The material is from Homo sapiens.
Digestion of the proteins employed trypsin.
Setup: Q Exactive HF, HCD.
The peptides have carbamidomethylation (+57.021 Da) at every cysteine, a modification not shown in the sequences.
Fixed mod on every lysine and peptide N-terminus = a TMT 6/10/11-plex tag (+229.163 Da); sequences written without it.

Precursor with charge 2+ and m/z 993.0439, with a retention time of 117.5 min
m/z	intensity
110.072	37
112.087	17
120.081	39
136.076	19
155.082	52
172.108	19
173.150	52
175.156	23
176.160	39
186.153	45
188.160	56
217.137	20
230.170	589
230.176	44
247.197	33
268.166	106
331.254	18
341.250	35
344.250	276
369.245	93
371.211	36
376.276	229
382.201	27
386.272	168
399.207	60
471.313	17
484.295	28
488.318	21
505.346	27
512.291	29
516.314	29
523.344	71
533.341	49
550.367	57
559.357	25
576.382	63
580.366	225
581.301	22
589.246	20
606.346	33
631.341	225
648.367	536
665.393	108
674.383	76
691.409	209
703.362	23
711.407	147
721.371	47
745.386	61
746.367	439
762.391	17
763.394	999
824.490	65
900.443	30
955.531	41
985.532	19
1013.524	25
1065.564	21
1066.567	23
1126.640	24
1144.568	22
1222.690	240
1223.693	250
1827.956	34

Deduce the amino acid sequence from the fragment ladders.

Since the precursor at m/z 993.0439 has charge 2+, its neutral mass is 1984.073 Da.

Reading the y ions from the C-terminus, with water plus a proton (19.018) as the start:
y1 376.276: +357.258 = K(+229.16)
y2 523.344: +147.068 = F
y3 580.366: +57.022 = G
y4 711.407: +131.041 = M
y5 824.490: +113.083 = L/I
y6 955.531: +131.041 = M
y ion 1222.690: +267.159 = a gap, left open
Last y -> MH+ (whole peptide): 762.39 = a gap, left open

b ions in order from the N-terminus, measured from a proton (1.007):
b1 386.272: +385.265 = R with the terminal +229.16
b2 533.341: +147.069 = F
b3 648.367: +115.026 = D
b4 763.394: +115.027 = D

That gives RFDD<gap 267.159>MLMGFK; these steps do not settle the rest. Leu and Ile weigh the same, so both are written L.

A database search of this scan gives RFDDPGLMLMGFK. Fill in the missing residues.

267.159 Da is PGL, whose residues add up to 267.158.
Whole peptide: calculated 1984.068 Da, measured 1984.073.

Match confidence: 99%
Marked peaks: b4 at 763.394, whole tag at 230.170, b3 at 648.367, b4-NH3 at 746.367, y9 isotope at 1223.693, y9 at 1222.690, y1 at 376.276, y3 at 580.366, b3-NH3 at 631.341, b1 at 386.272, y4 at 711.407, int. PGL at 268.166, y2 at 523.344, y5 at 824.490, b4-H2O at 745.386, int. PGLM at 399.207, int. PG at 155.082, b2 at 533.341, y6 at 955.531, F immonium at 120.081, b6-NH3 at 900.443, int. PGLML at 512.291, b2-NH3 at 516.314, a2 at 505.346, b7-NH3 at 1013.524, b10++ at 703.362, b8-NH3 at 1144.568, b8++ at 581.301, R-NH3 immonium at 112.087